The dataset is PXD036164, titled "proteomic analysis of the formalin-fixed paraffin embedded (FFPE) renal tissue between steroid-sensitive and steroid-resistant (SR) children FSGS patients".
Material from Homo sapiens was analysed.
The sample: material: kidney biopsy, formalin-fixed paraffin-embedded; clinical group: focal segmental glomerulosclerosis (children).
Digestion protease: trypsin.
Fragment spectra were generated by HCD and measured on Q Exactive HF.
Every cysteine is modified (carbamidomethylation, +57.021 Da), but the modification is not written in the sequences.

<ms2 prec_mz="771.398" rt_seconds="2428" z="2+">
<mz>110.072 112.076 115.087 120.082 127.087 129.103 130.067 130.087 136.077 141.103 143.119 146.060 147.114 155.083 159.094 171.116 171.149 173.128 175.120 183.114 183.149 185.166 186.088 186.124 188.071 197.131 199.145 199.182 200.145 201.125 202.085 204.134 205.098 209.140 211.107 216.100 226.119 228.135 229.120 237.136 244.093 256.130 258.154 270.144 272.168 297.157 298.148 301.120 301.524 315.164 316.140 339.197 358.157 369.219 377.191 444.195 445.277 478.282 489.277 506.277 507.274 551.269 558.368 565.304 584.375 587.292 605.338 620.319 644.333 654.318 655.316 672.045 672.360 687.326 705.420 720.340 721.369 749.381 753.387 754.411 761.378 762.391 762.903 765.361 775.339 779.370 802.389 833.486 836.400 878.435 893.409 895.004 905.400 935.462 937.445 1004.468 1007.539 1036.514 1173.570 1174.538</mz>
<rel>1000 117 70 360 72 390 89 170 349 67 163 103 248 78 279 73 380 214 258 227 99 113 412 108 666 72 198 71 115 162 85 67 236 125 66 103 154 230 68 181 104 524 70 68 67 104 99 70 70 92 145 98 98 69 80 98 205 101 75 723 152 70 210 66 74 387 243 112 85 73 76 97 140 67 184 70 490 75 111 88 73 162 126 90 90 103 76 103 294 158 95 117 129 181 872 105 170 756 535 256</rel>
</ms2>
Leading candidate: [+27.9949]-NLLHVTDTGVGMTR, 80%; or none of these, 20%
Observed mass: 1540.781 Da
Fragment matches: 110.072 imm H | 175.120 y1 | 228.135 a2 | 256.130 b2 | 258.154 y2-H2O | 369.219 b3 | 478.282 a4 | 506.277 b4 | 587.292 y11²⁺ | 605.338 b5 | 620.319 y6 | 721.369 y7 | 762.391 precursor-H2O²⁺ | 836.400 y8 | 937.445 y9 | 1036.514 y10 | 1173.570 y11